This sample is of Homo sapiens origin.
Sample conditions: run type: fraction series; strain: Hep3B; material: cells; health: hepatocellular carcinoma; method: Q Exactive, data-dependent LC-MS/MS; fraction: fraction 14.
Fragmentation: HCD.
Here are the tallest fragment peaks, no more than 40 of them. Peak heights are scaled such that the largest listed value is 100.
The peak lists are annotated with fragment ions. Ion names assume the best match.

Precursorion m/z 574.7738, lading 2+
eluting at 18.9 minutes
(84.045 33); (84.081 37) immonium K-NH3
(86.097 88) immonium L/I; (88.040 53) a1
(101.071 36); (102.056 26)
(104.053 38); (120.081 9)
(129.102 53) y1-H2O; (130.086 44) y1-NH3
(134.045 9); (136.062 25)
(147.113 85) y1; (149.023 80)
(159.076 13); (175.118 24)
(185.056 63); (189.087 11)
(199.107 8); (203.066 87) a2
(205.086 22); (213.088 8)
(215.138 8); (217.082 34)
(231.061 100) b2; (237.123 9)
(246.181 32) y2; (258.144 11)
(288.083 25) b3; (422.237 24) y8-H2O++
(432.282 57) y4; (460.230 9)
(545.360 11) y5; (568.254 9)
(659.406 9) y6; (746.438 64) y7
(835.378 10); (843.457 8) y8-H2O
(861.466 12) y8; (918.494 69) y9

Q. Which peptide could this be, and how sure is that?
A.
- DDGDSNLSVVK (confident)

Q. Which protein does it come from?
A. RANBP2-like and GRIP domain-containing protein 5/6 (RGPD5, Q99666), residues 723 to 733 (other genes whose proteins hold it: 1).

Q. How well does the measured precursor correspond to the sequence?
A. Calculated m/z: 574.7751; error: -2.3 ppm.

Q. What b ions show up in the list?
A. b2 and b3.

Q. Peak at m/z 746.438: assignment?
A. Peak m/z 746.438 -> y7: the last 7 residues (SNLSVVK), charge 1+.